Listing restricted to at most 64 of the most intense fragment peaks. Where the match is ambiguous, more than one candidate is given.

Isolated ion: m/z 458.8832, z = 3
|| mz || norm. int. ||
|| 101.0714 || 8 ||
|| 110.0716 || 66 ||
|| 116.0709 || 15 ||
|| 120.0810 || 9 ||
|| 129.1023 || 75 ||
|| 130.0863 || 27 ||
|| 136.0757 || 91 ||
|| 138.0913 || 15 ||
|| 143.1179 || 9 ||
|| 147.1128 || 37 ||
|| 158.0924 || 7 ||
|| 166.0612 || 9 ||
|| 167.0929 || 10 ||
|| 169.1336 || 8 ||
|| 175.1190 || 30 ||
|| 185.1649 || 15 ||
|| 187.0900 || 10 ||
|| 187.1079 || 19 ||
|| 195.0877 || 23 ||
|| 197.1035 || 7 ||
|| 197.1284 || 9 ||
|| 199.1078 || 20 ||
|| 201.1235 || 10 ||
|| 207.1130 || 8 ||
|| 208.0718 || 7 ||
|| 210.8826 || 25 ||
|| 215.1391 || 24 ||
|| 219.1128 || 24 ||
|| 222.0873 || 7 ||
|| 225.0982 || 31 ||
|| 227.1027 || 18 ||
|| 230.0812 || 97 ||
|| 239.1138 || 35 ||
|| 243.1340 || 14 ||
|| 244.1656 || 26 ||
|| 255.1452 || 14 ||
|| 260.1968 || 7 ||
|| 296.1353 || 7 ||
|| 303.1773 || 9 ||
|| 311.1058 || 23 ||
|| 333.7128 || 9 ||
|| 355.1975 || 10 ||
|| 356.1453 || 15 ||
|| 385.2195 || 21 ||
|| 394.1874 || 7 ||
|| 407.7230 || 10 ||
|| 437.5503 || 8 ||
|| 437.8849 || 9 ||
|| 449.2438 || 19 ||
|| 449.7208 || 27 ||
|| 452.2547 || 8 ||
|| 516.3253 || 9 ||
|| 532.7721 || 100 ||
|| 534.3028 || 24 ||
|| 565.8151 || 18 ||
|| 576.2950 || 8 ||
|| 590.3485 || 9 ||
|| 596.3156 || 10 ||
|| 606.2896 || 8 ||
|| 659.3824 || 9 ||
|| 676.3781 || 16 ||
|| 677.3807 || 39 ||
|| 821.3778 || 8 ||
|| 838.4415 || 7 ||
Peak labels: 101.0714 (imm Q); 110.0716 (imm H); 129.1023 (y1-H2O); 130.0863 (y1-NH3); 136.0757 (imm Y); 147.1128 (y1); 244.1656 (y2); 255.1452 (y4 2+); 311.1058 (b2); 356.1453 (int. PEE); 437.5503 (precursor-CH4SO 3+); 437.8849 (precursor-CH4SO 3+ 13C); 532.7721 (y9 2+); 596.3156 (y5); 606.2896 (y10 2+); 838.4415 (y7)
Proposed peptides: {"YM(ox)PEELSHQPK": "99%"}
Modifications: oxidation on M2 | Molecular formula: C60H91N15O20S | Error: -0.6 ppm | Matched intensity: 40% | Bonds covered: 7 of 10 | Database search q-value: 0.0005 | Protein: Asparagine synthetase [glutamine-hydrolyzing] 1 (asnB, P54420) | Residues: 617-627 | Species: Bacillus subtilis | Measured neutral mass: 1373.628 Da | Residues the ladder does not order: P3-E4, E5-L6, H8-Q9

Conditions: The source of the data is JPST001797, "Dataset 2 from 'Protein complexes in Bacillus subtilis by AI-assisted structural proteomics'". Material from Bacillus subtilis subsp. subtilis str. 168 was analysed. Experimental condition: strain: 168; material: cell debris (insoluble fraction); treatment: in-cell crosslinking with DSSO; fraction: SCX 14. Digestion was done with trypsin. For these measurements the instrument was Q Exactive HF.